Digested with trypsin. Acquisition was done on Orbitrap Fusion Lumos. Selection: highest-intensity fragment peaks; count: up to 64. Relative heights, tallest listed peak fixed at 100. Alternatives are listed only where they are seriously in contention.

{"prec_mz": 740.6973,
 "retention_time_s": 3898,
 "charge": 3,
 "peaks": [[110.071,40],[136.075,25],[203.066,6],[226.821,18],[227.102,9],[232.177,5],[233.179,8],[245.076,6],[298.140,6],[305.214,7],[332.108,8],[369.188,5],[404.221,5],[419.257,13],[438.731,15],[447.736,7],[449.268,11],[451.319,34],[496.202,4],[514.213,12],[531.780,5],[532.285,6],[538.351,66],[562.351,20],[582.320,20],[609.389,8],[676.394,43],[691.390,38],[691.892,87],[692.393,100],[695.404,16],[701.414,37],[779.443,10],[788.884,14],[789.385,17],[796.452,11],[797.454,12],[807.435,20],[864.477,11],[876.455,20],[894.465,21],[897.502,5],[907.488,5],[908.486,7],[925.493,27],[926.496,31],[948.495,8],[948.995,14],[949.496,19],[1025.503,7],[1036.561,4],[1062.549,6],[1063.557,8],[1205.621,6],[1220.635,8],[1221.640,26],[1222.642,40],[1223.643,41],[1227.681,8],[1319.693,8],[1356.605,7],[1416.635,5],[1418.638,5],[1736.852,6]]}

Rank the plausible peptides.
[TMTpro]-SGINMSMSDEYYSK[TMTpro]
Match probability: 0.99

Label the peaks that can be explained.
451.32  y1+
538.35  y2+
701.41  y3+
864.48  y4+
449.27  b2+
562.35  b3+
676.39  b4+
807.44  b5+
894.47  b6+
1025.50  b7+
1356.61  b10+
876.46  b6-H2O+
779.44  a5+
332.11  int. SDE
136.08  immonium Y
305.21  whole tag
Likely co-fragmented peptide: [TMTpro]-NYLTEHPEATDPRDYLQSAK[TMTpro] (4+, m/z 739.89): b2+ 582.32, y3+ 609.39, b3+ 695.40, b4+ 796.45, b5+ 925.49, b6+ 1062.55